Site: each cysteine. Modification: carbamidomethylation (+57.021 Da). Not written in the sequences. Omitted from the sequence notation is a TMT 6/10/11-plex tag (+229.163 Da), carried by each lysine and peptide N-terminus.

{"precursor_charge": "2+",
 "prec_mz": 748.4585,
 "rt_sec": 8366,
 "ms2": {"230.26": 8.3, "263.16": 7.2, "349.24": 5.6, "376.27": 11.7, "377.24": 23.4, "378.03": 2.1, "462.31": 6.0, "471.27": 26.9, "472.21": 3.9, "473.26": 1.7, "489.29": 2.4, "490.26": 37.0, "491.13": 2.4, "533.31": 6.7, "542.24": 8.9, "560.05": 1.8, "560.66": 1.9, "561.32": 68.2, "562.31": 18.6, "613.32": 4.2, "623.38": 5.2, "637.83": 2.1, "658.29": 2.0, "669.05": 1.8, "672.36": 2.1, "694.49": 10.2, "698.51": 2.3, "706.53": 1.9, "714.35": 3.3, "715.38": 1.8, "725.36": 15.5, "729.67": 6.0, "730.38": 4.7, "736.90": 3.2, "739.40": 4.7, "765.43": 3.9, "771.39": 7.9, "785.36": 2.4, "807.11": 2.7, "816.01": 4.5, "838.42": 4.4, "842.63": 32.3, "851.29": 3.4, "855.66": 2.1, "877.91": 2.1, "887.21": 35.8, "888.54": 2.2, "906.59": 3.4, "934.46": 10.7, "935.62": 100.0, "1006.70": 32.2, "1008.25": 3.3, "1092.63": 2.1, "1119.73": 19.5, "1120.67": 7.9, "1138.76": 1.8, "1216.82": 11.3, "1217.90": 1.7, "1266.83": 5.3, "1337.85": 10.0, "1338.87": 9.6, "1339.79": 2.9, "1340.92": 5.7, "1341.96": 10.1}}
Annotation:
376.27  y(1)
725.36  y(3)
838.42  y(4)
935.62  y(5)
1006.70  y(6)
1119.73  y(7)
377.24  b(1)
490.26  b(2)
561.32  b(3)
771.39  b(5)
934.46  b(6)
349.24  a(1)
462.31  a(2)
533.31  a(3)
906.59  a(6)
1092.63  a(7)
739.40  precursor-H2O++
491.13  b(2) M+1
Leading candidate: FLAPLYWK
Assignment confidence: 0.99
PTMs: only the fixed ones | Calculated monoisotopic mass: 1494.9005 Da | Mass error: +1.3 ppm | Share of listed intensity explained: 55% | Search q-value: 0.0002

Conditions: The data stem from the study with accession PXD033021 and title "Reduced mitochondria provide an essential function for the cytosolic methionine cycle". Species: Paratrimastix pyriformis. Recorded for this sample: material: cells; tmt channels: differential centrifugation subcellular fractions (LOPIT). Proteins were cut into peptides with trypsin. Precursors were fragmented using CID; instrument: Orbitrap Fusion. Expect fragment mass errors of up to 0.5 m/z.